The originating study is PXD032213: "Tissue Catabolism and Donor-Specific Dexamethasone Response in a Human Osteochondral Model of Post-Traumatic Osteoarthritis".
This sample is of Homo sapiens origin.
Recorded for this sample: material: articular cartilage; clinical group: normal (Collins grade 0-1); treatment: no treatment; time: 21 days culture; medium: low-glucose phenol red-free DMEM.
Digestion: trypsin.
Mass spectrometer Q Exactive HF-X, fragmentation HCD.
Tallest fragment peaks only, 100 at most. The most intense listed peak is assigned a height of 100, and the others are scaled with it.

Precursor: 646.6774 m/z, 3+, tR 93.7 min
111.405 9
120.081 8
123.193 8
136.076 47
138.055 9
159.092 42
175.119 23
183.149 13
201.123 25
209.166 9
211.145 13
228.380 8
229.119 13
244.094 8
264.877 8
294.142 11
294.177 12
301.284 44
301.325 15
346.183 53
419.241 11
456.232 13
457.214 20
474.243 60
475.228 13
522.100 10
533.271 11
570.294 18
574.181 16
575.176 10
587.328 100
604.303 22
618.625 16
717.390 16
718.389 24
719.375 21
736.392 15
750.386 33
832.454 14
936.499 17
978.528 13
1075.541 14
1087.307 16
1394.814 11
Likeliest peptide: none found
Neutral mass: 1937.010 Da